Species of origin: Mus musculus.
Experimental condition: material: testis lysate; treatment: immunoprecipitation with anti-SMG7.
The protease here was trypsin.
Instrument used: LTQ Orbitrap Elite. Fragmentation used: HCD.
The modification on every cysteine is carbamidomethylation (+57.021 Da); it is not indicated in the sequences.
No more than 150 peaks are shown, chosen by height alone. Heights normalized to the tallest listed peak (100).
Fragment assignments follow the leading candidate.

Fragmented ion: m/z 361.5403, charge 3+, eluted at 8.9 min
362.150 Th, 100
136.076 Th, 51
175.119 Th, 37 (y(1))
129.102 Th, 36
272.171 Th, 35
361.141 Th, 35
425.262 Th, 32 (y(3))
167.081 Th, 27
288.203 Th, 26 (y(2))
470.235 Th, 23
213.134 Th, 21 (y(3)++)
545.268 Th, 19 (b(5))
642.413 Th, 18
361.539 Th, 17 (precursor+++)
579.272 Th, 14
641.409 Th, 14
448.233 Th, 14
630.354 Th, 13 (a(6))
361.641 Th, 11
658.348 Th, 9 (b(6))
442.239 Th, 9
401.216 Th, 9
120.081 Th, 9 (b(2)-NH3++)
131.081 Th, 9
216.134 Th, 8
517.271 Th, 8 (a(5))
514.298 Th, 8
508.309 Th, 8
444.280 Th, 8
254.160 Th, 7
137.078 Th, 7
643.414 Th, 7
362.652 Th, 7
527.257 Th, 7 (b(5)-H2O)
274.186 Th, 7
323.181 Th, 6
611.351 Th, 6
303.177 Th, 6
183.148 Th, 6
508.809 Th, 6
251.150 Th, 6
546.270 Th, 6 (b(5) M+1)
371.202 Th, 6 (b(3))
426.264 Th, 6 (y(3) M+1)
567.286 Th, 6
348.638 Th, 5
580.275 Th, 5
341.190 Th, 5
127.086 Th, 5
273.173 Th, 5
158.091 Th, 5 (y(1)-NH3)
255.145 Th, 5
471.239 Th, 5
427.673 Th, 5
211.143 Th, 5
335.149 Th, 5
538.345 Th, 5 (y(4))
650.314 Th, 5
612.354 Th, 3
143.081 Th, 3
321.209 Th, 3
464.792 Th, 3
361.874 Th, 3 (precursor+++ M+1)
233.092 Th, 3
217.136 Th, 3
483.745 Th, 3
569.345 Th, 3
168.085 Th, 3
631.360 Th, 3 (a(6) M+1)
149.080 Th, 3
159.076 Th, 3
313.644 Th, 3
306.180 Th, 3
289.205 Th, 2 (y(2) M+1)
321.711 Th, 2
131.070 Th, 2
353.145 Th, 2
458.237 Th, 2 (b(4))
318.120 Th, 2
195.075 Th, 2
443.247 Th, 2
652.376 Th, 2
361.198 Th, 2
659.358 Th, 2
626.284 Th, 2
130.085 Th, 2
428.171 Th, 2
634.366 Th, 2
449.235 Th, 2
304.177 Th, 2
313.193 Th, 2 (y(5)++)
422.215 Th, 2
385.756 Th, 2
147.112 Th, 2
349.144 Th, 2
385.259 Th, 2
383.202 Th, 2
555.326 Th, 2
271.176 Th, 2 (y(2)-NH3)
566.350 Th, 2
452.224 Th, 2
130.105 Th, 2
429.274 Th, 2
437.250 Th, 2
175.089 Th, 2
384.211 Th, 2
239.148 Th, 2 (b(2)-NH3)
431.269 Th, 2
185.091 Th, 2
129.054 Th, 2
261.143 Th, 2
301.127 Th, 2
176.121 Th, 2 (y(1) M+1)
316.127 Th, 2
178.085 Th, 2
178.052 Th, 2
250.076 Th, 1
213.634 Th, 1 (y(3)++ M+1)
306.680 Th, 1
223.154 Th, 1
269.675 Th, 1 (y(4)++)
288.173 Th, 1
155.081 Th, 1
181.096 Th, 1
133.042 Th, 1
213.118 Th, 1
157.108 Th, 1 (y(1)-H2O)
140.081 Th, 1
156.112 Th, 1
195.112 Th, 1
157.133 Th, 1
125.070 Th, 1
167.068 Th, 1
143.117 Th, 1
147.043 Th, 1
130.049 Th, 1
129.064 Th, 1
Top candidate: VRDSSLHLR (confidence 0.99)
Modifications: none | Cleavages seen: 6 of 8 | Source protein: Inositol 1,4,5-trisphosphate-gated calcium channel ITPR2 (Itpr2, Q9Z329) | Location: 1852-1860 | Order taken from the database: V1-D3